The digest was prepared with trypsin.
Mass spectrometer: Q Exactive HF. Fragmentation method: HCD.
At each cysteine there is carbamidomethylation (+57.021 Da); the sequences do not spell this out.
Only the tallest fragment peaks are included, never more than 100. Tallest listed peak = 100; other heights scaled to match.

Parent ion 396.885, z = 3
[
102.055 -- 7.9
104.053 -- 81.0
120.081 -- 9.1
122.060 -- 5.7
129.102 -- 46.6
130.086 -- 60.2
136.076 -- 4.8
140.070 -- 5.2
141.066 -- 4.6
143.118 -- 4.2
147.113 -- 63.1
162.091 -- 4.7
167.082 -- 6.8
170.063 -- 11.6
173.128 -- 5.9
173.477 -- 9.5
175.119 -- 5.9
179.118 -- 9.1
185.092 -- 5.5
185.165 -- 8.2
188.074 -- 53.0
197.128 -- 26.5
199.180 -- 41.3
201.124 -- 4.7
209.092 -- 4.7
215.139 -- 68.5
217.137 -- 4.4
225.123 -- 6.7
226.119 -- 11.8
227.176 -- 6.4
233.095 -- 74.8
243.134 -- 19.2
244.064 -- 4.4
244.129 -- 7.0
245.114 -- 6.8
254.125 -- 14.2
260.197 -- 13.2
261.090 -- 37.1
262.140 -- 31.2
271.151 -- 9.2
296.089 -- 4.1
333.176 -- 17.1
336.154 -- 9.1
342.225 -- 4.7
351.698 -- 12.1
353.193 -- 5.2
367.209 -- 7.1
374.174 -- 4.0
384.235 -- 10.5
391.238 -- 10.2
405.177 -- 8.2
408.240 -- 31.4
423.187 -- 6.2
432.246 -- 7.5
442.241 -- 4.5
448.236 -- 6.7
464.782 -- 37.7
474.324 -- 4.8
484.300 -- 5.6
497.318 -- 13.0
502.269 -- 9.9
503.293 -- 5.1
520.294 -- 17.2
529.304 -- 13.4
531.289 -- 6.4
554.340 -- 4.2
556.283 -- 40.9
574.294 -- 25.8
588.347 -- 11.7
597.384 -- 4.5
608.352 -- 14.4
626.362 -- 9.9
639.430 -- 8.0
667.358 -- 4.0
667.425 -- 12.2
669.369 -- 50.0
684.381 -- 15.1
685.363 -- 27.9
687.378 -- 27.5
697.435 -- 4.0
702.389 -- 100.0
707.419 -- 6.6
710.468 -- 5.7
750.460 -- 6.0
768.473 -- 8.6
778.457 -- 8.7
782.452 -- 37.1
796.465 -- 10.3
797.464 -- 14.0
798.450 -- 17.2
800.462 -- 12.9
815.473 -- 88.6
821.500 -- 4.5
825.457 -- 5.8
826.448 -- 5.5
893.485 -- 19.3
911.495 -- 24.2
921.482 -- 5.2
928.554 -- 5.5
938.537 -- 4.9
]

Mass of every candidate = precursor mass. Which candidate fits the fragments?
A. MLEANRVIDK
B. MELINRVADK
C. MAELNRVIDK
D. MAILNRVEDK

B

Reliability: very high
Marked peaks: 147.113 y1; 262.140 y2; 333.176 y3; 432.246 y4; 588.347 y5; 702.389 y6; 351.698 y6²⁺; 815.473 y7; 408.240 y7²⁺; 928.554 y8; 464.782 y8²⁺; 529.304 y9²⁺; 261.090 b2; 374.174 b3; 129.102 y1-H2O; 130.086 y1-NH3; 244.129 y2-H2O; 245.114 y2-NH3; 684.381 y6-H2O; 685.363 y6-NH3; 797.464 y7-H2O; 798.450 y7-NH3; 520.294 y9-H2O²⁺; 233.095 a2; 199.180 int. LI-CO; 215.139 int. EL-CO; 225.123 int. EL-H2O; 227.176 int. LI; 243.134 int. EL; 271.151 int. NR; 384.235 int. INR; 442.241 int. RVAD; 497.318 int. LINR; 102.055 immonium E; 104.053 immonium M